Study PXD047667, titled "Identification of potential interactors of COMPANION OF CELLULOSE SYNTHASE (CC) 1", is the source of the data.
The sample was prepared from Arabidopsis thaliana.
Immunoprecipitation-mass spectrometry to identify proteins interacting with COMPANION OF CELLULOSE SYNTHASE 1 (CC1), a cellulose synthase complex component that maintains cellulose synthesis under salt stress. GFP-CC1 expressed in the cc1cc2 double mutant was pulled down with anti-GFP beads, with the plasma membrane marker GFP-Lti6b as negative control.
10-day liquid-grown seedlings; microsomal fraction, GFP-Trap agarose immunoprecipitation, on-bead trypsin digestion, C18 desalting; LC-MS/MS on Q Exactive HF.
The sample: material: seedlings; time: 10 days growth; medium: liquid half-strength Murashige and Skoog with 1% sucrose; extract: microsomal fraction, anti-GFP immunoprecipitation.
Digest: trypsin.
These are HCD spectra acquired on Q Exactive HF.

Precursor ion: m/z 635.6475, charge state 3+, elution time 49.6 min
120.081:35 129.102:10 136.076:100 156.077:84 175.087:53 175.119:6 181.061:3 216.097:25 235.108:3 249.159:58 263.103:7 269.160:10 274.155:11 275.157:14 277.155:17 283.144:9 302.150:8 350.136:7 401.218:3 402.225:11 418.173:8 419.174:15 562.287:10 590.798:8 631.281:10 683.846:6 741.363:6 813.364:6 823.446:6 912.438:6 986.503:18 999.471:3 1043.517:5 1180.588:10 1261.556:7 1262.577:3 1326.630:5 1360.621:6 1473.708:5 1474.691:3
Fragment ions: 136.076 imm Y; 156.077 y(1); 249.159 a(2); 120.081 imm F; 986.503 y(8); 277.155 b(2); 562.287 y(9)++; 269.160 y(2); 1180.588 y(10); 590.798 y(10)++; 350.136 int FDS; 263.103 int FD; 683.846 y(12)++; 823.446 y(7); 741.363 y(13)++; 235.108 int FD-CO
Interpretation: LYFDSVGHYSRPDVLH
How sure: almost certain
Could also be: none
Explained intensity: 62%; Backbone bonds with an ion: 9 of 15; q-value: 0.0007; Measured neutral mass: 1903.921 Da; Residues whose order the peaks leave open: L1-Y2, S5-V6, S10-V14